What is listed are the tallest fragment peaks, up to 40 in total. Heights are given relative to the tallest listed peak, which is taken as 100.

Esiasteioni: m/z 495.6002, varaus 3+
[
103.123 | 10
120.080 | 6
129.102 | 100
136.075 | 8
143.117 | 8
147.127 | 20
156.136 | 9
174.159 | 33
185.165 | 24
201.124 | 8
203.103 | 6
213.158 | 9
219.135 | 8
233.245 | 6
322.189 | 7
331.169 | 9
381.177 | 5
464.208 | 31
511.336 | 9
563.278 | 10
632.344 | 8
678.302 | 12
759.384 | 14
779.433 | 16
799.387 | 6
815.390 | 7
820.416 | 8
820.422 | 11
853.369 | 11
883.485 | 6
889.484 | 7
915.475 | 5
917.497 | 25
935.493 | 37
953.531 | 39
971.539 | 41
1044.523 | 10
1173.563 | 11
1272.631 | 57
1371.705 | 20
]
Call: IVVEERPPNEFR
P(correct): 0.99
Theoretical neutral mass: 1483.7783 Da; Explained intensity: 24%; Neutral mass: 1483.779 Da
Fragment assignments: 322.189 is y2, 759.384 is y6, 915.475 is y7, 1044.523 is y8, 1173.563 is y9, 1272.631 is y10, 1371.705 is y11, 213.158 is b2, 185.165 is a2, 120.080 is imm. F

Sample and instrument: Protein digestion was performed with trypsin.